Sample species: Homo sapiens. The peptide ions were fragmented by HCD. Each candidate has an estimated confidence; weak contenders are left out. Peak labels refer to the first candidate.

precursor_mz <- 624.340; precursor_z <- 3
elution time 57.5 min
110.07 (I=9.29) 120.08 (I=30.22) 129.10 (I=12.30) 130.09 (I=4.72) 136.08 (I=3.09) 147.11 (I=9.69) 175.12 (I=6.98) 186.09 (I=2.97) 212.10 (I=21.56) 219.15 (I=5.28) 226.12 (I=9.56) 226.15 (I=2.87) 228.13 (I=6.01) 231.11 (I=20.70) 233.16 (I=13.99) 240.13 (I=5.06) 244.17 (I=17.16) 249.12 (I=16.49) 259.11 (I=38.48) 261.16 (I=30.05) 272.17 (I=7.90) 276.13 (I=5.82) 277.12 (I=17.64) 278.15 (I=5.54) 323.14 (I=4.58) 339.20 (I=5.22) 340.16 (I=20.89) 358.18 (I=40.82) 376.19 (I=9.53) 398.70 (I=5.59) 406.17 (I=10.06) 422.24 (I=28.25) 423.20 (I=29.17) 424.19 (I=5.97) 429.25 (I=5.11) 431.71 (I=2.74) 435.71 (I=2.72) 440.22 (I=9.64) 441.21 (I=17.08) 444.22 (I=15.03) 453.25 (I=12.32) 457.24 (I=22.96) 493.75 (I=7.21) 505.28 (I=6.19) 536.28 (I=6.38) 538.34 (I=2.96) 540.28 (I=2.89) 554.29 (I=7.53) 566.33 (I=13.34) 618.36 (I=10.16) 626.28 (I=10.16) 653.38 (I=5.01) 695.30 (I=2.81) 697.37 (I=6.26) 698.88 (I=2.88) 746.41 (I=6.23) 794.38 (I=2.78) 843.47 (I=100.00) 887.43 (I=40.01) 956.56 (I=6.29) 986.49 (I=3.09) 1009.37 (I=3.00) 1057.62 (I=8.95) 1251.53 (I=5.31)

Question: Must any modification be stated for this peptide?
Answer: Yes. To be listed: acetylation on the N-terminus.

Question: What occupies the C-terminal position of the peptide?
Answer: Lysine, written K.

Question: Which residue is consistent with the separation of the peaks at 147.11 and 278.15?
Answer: Gap: 131.04 | Match: methionine (M) | Residue mass: 131.04

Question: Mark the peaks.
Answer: 147.11 y1 +K, 278.15 y2 +M, 505.28 y4 +NI, 618.36 y5 +L, 746.41 y6 +Q, 843.47 y7 +P, 422.24 y7 2+, 956.56 y8 +L, 698.88 y12 2+, 277.12 b2 +(ac)-SF, 376.19 b3 +V, 129.10 y1-H2O, 130.09 y1-NH3, 259.11 b2-H2O, 358.18 b3-H2O, 457.24 b4-H2O, 554.29 b5-H2O, 249.12 a2, 212.10 int PN, 226.12 int PQ, 228.13 int LN, 339.20 int LPQ, 340.16 int PNQ, 441.21 int PNQT, 453.25 int PQLN, 566.33 int PQLNI, 697.37 int PQLNIM, 120.08 imm F

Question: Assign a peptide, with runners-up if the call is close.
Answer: (ac)-SFVVPNQTLPQLNIMK (prob. 99%)